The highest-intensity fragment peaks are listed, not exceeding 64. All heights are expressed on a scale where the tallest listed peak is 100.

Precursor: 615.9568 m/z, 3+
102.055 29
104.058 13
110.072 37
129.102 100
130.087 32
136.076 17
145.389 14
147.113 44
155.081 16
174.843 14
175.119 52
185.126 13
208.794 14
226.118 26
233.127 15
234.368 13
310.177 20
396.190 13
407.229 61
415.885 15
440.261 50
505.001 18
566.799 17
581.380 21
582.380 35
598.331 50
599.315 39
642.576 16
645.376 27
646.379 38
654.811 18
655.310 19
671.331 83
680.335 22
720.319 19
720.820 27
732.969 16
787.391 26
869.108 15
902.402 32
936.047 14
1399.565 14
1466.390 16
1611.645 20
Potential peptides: no peptide assigned

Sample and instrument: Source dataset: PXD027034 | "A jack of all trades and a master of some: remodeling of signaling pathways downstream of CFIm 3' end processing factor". Species: Homo sapiens. Experimental condition: material: cultured cells (cell line). These spectra were measured on Q Exactive HF.